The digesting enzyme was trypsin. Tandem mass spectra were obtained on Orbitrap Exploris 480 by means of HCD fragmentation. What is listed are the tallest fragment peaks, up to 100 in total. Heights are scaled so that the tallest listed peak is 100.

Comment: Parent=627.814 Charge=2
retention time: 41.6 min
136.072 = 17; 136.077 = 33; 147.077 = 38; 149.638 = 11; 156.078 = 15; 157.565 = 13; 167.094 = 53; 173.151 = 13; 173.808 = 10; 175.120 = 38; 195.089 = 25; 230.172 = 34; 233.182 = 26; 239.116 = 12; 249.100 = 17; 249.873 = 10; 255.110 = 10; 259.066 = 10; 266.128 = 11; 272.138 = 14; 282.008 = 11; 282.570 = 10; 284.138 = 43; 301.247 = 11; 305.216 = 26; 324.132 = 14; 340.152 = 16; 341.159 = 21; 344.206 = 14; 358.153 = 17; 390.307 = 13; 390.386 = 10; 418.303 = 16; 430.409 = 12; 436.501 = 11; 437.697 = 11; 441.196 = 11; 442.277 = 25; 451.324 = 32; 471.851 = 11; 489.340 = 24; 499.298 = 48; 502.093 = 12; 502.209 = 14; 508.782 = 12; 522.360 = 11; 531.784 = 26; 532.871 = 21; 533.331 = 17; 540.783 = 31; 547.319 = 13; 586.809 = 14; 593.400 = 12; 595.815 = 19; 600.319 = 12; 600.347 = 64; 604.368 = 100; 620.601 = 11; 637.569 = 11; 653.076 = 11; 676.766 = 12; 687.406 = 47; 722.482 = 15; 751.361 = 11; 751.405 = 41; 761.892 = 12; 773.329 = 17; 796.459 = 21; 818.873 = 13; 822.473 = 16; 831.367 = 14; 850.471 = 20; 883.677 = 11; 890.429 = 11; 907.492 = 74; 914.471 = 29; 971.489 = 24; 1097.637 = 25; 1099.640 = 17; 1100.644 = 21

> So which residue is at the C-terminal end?
It is glutamine (Q).

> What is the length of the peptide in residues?
8 residues.

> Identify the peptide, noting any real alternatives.
(tmtpro)-LADM(ox)YGHQ
Match probability: 0.99

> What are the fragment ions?
147.08 → y1+
284.14 → y2+
341.16 → y3+
418.30 → b1+
489.34 → b2+
604.37 → b3+
751.41 → b4+
914.47 → b5+
971.49 → b6+
266.13 → y2-H2O+
324.13 → y3-NH3+
773.33 → y7-CH4SO+
687.41 → b4-CH4SO+
850.47 → b5-CH4SO+
907.49 → b6-CH4SO+
390.31 → a1+
595.82 → prec-CH4SO++
358.15 → internal-YGH
136.08 → Y immonium
305.22 → intact tag

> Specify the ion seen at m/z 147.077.
m/z 147.077 is due to y1+, that is, the last residue (Q), charge 1+.

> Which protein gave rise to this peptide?
Cadherin-15 (Cdh15, P33146), residues 777 to 784.

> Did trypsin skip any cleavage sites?
None.